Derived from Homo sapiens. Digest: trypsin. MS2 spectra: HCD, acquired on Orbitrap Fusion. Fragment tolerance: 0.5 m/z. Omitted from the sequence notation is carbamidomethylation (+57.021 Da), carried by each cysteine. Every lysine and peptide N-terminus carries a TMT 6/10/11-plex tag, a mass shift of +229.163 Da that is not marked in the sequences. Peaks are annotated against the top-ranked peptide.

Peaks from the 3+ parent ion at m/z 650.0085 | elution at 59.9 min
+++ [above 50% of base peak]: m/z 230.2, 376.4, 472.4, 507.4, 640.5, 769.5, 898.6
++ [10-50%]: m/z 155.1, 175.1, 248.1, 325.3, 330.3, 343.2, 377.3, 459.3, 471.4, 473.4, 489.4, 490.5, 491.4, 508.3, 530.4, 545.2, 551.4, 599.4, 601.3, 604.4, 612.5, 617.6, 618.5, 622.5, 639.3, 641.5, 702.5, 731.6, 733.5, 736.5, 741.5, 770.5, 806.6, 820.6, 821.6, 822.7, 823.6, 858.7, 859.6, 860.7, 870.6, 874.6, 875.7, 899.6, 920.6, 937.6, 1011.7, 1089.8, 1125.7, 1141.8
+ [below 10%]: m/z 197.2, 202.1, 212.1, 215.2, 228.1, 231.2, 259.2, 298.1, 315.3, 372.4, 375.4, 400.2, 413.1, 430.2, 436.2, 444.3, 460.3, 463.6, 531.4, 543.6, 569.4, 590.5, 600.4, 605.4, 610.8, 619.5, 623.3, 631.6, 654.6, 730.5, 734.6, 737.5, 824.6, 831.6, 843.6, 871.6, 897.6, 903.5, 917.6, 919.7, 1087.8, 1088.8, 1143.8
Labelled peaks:
315.3,a1
376.4,y1
377.3,y1 13C
444.3,a2
472.4,b2
473.4,b2 13C
489.4,y2-H2O
507.4,y2
508.3,y2 13C
551.4,b3-H2O
569.4,b3
590.5,y8^2
604.4,y3-H2O
612.5,a4
622.5,y3
623.3,y3 13C
640.5,b4
641.5,b4 13C
736.5,y4
737.5,y4 13C
741.5,a5
769.5,b5
770.5,b5 13C
823.6,y5
824.6,y5 13C
898.6,b6
899.6,b6 13C
920.6,y6-NH3
937.6,y6
1011.7,b7
1125.7,b8
Leading candidate: IEPAEELNSNDMK
Estimated probability: 99%
PTMs: only the fixed ones
Chemical formula: C77[13C]8H140N18[15N]2O29S
Bond coverage: 11 of 12
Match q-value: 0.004
Organism: Homo sapiens
Precursor neutral mass: 1947.004 Da